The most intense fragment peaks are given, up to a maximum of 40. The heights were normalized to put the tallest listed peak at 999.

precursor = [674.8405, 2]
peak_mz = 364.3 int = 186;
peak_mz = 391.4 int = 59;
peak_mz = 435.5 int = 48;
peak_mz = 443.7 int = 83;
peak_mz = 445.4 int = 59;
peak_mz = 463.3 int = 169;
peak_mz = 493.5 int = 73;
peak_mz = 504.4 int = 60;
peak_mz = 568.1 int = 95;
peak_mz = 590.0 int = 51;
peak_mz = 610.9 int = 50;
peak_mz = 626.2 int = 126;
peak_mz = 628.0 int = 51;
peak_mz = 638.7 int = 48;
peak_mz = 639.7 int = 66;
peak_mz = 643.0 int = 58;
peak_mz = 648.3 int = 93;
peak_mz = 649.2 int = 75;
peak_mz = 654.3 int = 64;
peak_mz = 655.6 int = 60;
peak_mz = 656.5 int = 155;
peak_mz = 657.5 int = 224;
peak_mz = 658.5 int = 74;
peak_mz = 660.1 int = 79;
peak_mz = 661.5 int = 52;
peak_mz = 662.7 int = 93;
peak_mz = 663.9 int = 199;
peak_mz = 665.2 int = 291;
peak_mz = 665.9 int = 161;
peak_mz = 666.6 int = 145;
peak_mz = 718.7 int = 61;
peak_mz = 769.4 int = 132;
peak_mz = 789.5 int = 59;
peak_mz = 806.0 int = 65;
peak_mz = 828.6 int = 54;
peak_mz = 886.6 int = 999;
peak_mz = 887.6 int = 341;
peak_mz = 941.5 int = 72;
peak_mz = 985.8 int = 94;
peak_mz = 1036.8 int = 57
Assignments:
- b3, 364.3
- y9^2, 443.7
- b4-H2O, 445.4
- b4, 463.3
- y10^2, 493.5
- precursor-H2O^2, 665.9
- y8, 789.5
- y9, 886.6
- y9 M+1, 887.6
- y10, 985.8
Putative peptide: TYVVPGPSQESGK (confidence 90%)
Modifications: none; Formula: C59H93N15O21; Theoretical neutral mass: 1347.6670 Da; Error: -0.4 ppm; Matched intensity: 45%; Bonds covered: 3 of 12; Neutral mass: 1347.666 Da

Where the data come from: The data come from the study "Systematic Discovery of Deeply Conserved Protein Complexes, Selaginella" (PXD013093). The sample material stems from Selaginella moellendorffii. The peptides come from proteins digested with trypsin. Note that the instrument was Orbitrap Fusion Lumos. Expect fragment mass errors of up to 0.5 m/z.